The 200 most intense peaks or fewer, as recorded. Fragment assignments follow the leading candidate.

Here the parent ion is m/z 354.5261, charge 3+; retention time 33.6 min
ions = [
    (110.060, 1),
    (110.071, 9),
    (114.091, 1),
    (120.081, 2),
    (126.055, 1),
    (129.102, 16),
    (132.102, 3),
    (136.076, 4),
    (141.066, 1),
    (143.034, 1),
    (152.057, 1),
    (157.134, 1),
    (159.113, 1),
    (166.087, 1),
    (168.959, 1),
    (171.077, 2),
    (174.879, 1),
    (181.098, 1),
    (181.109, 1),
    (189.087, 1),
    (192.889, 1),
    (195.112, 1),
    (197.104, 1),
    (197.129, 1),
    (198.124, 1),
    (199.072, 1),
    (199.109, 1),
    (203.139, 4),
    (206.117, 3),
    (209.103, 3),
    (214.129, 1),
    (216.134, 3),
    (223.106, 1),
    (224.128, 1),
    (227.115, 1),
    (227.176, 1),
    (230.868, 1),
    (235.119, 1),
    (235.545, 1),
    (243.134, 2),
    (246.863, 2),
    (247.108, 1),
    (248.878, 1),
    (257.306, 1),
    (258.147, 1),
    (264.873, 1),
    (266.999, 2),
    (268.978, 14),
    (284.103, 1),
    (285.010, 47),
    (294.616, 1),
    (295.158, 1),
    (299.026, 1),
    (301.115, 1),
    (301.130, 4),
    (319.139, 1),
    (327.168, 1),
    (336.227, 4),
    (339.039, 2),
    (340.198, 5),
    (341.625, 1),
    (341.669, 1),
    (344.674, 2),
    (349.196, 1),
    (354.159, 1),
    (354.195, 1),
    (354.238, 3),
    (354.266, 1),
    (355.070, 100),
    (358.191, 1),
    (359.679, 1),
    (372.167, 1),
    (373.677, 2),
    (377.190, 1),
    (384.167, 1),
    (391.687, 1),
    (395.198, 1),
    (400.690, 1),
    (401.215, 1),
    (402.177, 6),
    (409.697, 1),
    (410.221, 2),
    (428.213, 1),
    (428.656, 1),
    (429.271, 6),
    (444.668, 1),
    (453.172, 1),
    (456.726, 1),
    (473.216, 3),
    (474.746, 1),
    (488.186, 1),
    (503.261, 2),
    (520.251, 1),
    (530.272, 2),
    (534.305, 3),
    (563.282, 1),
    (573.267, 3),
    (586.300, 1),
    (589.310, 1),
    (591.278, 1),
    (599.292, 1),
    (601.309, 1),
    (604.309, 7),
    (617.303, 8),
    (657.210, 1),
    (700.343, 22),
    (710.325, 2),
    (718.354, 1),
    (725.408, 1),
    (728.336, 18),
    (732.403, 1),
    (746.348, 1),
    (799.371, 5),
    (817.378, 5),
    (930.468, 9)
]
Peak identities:
mz,ion
110.071,immonium H
114.091,y1-H2O
132.102,y1
136.076,immonium Y
203.139,y2
243.134,b2
340.198,y3
358.191,y6-NH3^2
401.215,y7-H2O^2
410.221,y7^2
474.746,y8^2
503.261,y4
586.300,y5-H2O
604.309,y5
732.403,y6
930.468,b8
Likeliest peptide: LESKTYHAL
Reliability: very strong, 99%
Monoisotopic mass: 1060.5553 Da
Matched intensity: 13%
Bonds covered: 8 of 8
Source protein: 26S proteasome non-ATPase regulatory subunit 11 (PSMD11, O00231)
Protein positions: 172-180
Organism: Homo sapiens
Neutral mass: 1060.556 Da

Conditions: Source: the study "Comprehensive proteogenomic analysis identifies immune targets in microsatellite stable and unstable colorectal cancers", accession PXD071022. Sample source (organism): Homo sapiens. Recorded for this sample: material: primary tumor tissue (large intestine); clinical group: colorectal adenocarcinoma; extract: HLA class I peptides (W6/32 immunoprecipitation). The samples were not digested with a protease. Source instrument: Orbitrap Ascend.